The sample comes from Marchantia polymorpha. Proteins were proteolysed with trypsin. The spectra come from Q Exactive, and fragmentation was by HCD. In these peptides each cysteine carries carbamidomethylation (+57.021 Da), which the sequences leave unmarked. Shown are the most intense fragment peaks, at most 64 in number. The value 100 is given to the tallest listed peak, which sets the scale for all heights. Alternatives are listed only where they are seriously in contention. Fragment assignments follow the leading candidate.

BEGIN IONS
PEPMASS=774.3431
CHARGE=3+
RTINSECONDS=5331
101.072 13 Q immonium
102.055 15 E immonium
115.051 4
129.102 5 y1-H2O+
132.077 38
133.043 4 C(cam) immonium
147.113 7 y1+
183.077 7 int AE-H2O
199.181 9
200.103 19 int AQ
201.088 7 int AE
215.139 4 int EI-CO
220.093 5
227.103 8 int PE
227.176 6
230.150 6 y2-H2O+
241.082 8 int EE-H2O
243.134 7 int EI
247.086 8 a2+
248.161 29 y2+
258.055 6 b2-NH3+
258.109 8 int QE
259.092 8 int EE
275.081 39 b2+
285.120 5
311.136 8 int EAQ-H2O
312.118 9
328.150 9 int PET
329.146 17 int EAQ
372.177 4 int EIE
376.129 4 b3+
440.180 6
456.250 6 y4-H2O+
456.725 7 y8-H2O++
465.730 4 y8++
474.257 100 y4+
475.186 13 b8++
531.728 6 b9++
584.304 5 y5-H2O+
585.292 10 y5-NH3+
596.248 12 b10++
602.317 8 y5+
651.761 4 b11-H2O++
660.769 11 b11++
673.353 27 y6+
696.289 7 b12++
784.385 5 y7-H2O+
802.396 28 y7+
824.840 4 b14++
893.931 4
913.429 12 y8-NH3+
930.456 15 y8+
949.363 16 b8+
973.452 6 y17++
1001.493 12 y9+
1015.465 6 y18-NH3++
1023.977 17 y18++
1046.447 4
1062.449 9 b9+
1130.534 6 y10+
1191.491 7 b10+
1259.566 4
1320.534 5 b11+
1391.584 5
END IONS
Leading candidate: NCTCGRAEIEEAQEAQPETK
How sure: 0.99
Modified residues: only the fixed ones
Formula: C91H149N29O38S2
Monoisotopic mass: 2320.0060 Da
Error: +0.6 ppm
Intensity explained: 86%
Backbone bonds with an ion: 13 of 19
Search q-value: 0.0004
Organism: Marchantia polymorpha
Precursor neutral mass: 2320.007 Da
Order not shown by the fragments: N1-C2, C4-E8, P17-E18